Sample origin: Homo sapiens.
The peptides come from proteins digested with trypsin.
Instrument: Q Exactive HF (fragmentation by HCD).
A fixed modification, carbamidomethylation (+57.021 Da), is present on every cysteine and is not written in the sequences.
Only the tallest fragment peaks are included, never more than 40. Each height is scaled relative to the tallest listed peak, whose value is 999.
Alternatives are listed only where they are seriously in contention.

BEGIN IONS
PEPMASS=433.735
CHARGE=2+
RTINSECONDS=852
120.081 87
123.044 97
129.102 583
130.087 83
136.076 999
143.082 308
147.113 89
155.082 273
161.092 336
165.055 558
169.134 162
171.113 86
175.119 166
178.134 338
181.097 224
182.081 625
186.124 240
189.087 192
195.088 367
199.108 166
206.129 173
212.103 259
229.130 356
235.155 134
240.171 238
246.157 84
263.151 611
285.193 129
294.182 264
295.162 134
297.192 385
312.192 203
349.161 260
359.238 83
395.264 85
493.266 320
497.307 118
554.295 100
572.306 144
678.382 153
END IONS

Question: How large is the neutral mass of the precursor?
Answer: Neutral mass: 865.455 Da; formula: (m/z − 1.00728) × 2.

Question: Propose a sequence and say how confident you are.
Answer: {"STGKPTLY": "very likely, 95%"}

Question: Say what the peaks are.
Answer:
y1 +Y	182.081
y2 +L	295.162
y4 +PT	493.266
y6 +GK	678.382
b2 +ST	189.087
b6	572.306
b6-H2O	554.295
a2	161.092
int PTL-H2O	294.182
int PTL	312.192
Y immonium	136.076

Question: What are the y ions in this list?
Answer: y1, y2, y4 and y6.

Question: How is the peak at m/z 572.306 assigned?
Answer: Identity of m/z 572.306: b6 - the first 6 residues (STGKPT), charge 1+.

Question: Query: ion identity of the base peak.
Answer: The annotation at m/z 136.076 is Y immonium, which stands for the immonium ion of tyrosine.

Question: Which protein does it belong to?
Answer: Immunoglobulin mu heavy chain (P0DOX6), residues 555 to 562.